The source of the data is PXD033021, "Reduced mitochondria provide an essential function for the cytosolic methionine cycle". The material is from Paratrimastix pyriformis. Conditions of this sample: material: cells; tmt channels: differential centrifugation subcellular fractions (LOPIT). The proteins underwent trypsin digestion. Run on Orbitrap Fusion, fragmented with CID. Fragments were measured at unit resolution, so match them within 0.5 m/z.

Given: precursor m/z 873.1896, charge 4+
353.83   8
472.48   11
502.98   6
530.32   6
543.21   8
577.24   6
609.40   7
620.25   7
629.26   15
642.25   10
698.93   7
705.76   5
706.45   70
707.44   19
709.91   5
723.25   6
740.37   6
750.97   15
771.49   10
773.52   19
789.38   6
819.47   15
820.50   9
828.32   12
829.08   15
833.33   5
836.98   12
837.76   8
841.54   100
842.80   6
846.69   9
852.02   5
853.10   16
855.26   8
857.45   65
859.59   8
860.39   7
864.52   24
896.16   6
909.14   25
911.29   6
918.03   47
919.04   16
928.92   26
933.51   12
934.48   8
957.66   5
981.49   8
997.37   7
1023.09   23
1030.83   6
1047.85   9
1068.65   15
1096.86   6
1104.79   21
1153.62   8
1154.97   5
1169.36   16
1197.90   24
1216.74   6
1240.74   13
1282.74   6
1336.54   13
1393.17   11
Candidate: [TMT6plex]-TTGMVM[Oxidation]DSGDGVTHTVPIYEGYNLPHAILR, leaning, 80%; or [TMT6plex]-TTGM[Oxidation]VMDSGDGVTHTVPIYEGYNLPHAILR, doubtful, 20%
Source protein: Actin 2 (PAPYR_5869, A0ABQ8UGT6) | Position in protein: 235-264 | Species: Paratrimastix pyriformis | Precursor neutral mass: 3488.729 Da
Fragment ions (best match): 353.83 [y6^2] | 472.48 [y4] | 577.24 [y10^2] | 609.40 [y5] | 620.25 [b4] | 706.45 [y6] | 707.44 [y6 iso1] | 750.97 [y20^3] | 789.38 [y21^3] | 819.47 [y7] | 820.50 [y7 iso1] | 859.59 [b15-18^2] | 909.14 [b16-18^2] | 918.03 [b16^2] | 928.92 [y16^2] | 933.51 [y8] | 934.48 [y8 iso1] | 981.49 [b7] | 997.37 [y17^2] | 1023.09 [b18^2] | 1047.85 [y18^2] | 1068.65 [b8] | 1104.79 [b19^2] | 1153.62 [y10] | 1169.36 [b20^2] | 1197.90 [b21^2] | 1240.74 [b10] | 1282.74 [y11] | 1336.54 [b23^2]